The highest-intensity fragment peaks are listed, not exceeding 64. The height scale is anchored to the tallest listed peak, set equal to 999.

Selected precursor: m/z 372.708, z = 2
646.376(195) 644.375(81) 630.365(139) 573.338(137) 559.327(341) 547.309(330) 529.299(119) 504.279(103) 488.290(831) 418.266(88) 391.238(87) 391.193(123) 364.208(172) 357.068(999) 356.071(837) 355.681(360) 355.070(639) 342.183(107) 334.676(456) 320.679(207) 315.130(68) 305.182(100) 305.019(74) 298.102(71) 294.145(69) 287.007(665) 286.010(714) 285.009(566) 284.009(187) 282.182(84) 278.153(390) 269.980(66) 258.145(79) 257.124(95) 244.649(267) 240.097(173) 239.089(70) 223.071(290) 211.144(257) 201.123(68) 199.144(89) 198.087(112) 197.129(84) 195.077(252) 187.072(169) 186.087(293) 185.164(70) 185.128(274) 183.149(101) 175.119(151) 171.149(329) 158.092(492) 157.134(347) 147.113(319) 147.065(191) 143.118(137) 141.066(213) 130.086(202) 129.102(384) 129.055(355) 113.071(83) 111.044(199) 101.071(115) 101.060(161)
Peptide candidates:
1) NAAPLMK (confidence 99%)
Modified residues: none
Molecular formula: C32H57N9O9S
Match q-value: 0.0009
Protein: Glutathione S-transferase, N-terminal domain protein (C7S16_4018, A0AAW9D290)
Position in protein: 173-179
Organism: Burkholderia thailandensis
Observed mass: 743.401 Da
Order taken from the database: none
Interpreted peaks:
m/z 147.113: y1
m/z 278.153: y2
m/z 391.238: y3
m/z 488.290: y4
m/z 244.649: y4^2
m/z 559.327: y5
m/z 630.365: y6
m/z 186.087: b2
m/z 257.124: b3
m/z 129.102: y1-H2O
m/z 130.086: y1-NH3
m/z 240.097: b3-NH3
m/z 158.092: a2
m/z 282.182: int APL
m/z 342.183: int PLM

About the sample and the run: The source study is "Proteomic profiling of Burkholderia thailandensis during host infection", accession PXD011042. Species listed for the study: Homo sapiens and Burkholderia thailandensis. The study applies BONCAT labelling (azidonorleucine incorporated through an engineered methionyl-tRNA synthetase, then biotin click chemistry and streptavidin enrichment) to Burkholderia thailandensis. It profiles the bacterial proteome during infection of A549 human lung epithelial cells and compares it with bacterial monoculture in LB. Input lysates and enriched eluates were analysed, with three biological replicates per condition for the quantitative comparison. Click reaction with biotin-alkyne and streptavidin enrichment; short SDS-PAGE lane cut into 10 bands, in-gel trypsin digestion; nanoLC C18 coupled to Q Exactive, data-dependent top-15, label-free spectral counting. Proteins were subjected to digestion with trypsin. The instrument in this experiment was Q Exactive.